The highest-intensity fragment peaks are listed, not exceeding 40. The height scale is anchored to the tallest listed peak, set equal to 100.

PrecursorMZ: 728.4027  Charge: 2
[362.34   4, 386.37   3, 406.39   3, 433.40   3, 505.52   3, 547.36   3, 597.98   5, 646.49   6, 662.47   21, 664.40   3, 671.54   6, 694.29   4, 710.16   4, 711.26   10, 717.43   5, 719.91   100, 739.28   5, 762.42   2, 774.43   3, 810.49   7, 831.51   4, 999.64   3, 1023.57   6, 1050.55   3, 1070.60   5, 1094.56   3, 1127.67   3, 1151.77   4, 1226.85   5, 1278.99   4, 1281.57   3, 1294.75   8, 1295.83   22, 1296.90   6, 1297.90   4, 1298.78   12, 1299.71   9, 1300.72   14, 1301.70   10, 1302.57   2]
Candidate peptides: {"[TMTpro]-GAGGVAGGPAAGPGR": "confident, 99%"}
Mods: a TMTpro tag on the N-terminus; Elemental formula: C55[13C]7H103N19[15N]2O19; Monoisotopic mass: 1454.7915 Da; Precursor error: -0.4 ppm; Matched intensity: 18%; Order not fixed by the main ion series: P9-A10, P13-R15
Matched peaks: 362.34 b1, 386.37 y4, 433.40 b2, 547.36 b4, 646.49 b5, 664.40 y8-H2O, 717.43 b6, 774.43 b7, 810.49 y10, 831.51 b8, 999.64 b10, 1023.57 y13, 1070.60 b11, 1094.56 y14, 1127.67 b12

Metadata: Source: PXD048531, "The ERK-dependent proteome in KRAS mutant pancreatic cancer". In terms of species, the sample is from Homo sapiens. The protease here was trypsin. Acquisition details: instrument Orbitrap Fusion Lumos, fragmentation CID. Low-resolution MS/MS; allow 0.5 m/z on fragment masses.